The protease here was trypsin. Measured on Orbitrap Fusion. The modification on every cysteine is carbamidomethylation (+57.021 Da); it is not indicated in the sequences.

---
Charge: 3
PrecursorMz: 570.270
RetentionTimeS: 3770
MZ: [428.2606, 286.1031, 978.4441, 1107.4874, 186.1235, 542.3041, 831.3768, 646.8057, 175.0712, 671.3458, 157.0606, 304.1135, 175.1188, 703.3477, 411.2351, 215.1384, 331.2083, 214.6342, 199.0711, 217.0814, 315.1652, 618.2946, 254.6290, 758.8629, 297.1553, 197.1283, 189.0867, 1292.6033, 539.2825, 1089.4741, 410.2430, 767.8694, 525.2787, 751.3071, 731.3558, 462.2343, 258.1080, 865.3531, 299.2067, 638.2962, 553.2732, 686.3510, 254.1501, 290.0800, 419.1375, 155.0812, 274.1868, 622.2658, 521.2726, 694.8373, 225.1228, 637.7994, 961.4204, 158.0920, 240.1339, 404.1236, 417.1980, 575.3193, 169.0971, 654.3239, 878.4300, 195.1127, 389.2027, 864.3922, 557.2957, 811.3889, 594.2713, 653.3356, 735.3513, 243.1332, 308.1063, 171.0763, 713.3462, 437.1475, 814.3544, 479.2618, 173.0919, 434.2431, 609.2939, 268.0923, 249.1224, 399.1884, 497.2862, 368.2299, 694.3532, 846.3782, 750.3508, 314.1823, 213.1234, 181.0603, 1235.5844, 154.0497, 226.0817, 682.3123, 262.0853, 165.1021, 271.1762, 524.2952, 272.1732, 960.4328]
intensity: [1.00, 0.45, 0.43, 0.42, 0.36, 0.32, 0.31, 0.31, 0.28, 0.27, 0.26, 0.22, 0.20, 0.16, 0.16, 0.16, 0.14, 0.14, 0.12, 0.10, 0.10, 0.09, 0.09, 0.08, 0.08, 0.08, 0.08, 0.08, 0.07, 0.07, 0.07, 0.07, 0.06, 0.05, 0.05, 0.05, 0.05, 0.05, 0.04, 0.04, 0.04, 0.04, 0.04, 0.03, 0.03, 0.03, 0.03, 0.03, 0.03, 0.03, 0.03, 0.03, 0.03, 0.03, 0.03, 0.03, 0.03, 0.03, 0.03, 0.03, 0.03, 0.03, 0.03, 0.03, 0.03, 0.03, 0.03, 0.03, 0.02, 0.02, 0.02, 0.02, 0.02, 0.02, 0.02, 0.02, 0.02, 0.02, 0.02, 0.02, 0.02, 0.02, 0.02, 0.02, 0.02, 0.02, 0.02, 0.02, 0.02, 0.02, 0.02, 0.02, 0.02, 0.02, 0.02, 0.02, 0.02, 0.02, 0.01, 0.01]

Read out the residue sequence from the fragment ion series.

The precursor m/z of 570.270 at charge 3+ translates to a neutral mass of 1707.788 Da.

Beginning at water plus a proton (19.018), read the y ions from the C-terminus:
y1 175.1188: +156.1010 = R
y2 274.1868: +99.0680 = V
y3 331.2083: +57.0215 = G
y4 428.2606: +97.0523 = P
y5 542.3041: +114.0435 = N
y6 671.3458: +129.0417 = E
y7 831.3768: +160.0310 = C(+57.02)
y8 978.4441: +147.0673 = F
y9 1107.4874: +129.0433 = E
y10 1235.5844: +128.0970 = K
y11 1292.6033: +57.0189 = G
From the last y ion to the intact peptide (MH+): 416.19 = a gap, not read here

b ions read from the N-terminal end; the starting point is a proton (1.007):
b2 175.0712: +174.0639 = tentatively S + S
b3 304.1135: +129.0423 = E
b4 417.1980: +113.0845 = L/I
b ion 731.3558: +314.1578 = a gap that may be K + W, or Q + W (this step gives no order)
b ion 878.4300: +147.0742 = F

Partial sequence: [gap 174.0639]ELGKEFCENPGVR. L stands for leucine or isoleucine, which have the same mass.

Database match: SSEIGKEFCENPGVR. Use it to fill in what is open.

- SS: calculated 174.064, observed 174.0639
Its calculated mass is 1707.789 Da, and the precursor gives 1707.788.

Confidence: near certain, 99%
Matched peaks:
428.26  y4
286.10  b3-H2O
978.44  y8
1107.49  y9
186.12  internal GK
542.30  y5
831.38  y7
646.81  y11++
175.07  b2
671.35  y6
157.06  b2-H2O
304.11  b3
175.12  y1
703.35  y12++
411.24  y4-NH3
215.14  internal EI-CO
331.21  y3
214.63  y4++
199.07  internal SE-H2O
217.08  internal SE
315.17  internal GKE
618.29  y10++
758.86  y13-H2O++
297.16  internal GKE-H2O
189.09  internal SE-CO
1292.60  y11
1089.47  y9-H2O
767.87  y13++
525.28  y5-NH3
731.36  b7
462.23  internal GKEF
299.21  internal IGK
638.30  y11-NH3++
254.15  internal PGV
290.08  internal CE
419.14  internal EFC-H2O
155.08  internal PG
274.19  y2
694.84  y12-NH3++
225.12  internal EI-H2O
637.80  y11-H2O++
961.42  y8-NH3
158.09  y1-NH3
404.12  internal CEN
417.20  b4
654.32  y6-NH3
878.43  b8
389.20  a4
811.39  y14++
653.34  y6-H2O
243.13  internal EI
308.11  internal FC
713.35  b7-H2O
437.15  internal EFC
814.35  y7-NH3
609.29  y10-H2O++
399.19  b4-H2O
314.18  y3-NH3
1235.58  y10
262.09  internal CE-CO
960.43  y8-H2O